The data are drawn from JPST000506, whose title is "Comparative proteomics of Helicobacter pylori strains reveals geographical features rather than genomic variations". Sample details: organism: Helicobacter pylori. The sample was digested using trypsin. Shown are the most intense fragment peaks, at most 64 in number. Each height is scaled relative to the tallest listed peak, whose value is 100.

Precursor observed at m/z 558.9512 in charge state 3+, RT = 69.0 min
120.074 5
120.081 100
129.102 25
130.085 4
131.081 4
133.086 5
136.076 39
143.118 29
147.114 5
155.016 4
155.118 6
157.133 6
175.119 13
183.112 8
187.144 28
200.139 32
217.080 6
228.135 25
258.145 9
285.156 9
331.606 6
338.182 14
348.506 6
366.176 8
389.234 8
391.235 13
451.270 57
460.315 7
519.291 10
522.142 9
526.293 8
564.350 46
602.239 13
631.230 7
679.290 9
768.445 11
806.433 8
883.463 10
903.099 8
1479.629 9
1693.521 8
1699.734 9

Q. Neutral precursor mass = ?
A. From (m/z − 1.00728) × 3 we get 1673.832 Da.

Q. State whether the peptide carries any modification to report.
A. Modifications to report: none.

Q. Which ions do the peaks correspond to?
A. 120.081 -> immonium F; 136.076 -> immonium Y; 157.133 -> a2; 175.119 -> y1; 217.080 -> DT internal; 338.182 -> y2; 451.270 -> y3; 564.350 -> y4; 679.290 -> b6; 768.445 -> y6; 883.463 -> y7

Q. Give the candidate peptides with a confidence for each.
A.
* IADTYDIDGFILYR [0.99]